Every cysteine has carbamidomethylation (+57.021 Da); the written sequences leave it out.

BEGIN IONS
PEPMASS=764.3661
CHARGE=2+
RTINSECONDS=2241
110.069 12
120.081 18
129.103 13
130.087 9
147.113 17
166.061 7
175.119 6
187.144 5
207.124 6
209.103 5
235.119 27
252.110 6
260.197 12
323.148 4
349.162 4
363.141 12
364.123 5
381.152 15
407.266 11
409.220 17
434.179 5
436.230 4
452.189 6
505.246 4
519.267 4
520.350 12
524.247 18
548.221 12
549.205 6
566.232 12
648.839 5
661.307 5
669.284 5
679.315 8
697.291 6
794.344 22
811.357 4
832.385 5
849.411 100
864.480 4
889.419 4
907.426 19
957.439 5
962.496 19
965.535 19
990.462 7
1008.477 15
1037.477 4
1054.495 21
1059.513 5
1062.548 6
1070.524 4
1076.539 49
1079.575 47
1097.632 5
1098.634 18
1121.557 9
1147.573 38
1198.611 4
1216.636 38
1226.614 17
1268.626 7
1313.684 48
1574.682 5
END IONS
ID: ENHANIPLDDYAR, probability 99%
Modifications: none | Chemical formula: C65H98N20O23 | Monoisotopic mass: 1526.7114 Da | Precursor error: +4.1 ppm | Bond coverage: 7 of 12 | Order not fixed by the main ion series: E1-H3, P7-D9, Y11-A12
Matched peaks: y1 (175.119) | y3 (409.220) | y4 (524.247) | y7 (849.411) | y8 (962.496) | y9 (1076.539) | y10 (1147.573) | b3 (381.152) | b4 (452.189) | b5 (566.232) | b6 (679.315) | y7-NH3 (832.385) | y9-NH3 (1059.513) | b3-H2O (363.141) | b3-NH3 (364.123) | b4-H2O (434.179) | b5-H2O (548.221) | b5-NH3 (549.205) | b6-H2O (661.307) | int HA (209.103) | int NH (252.110) | int NHA (323.148) | int HANI (436.230)
Further peaks fit a co-eluting peptide: LTPHNTQTDIFIK, 2+, precursor 764.41. Ions: y1 (147.113) | y2 (260.197) | y3 (407.266) | y4 (520.350) | y7 (864.480) | y8 (965.535) | b9 (1008.477) | y9 (1079.575) | b10 (1121.557) | y10 (1216.636) | b11 (1268.626) | y11 (1313.684)

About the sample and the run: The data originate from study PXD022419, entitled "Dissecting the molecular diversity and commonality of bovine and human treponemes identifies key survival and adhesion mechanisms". Conditions of this sample: organism: Treponema phagedenis; material: cell pellet. Digested with trypsin. Measurements were performed with Q Exactive as the instrument.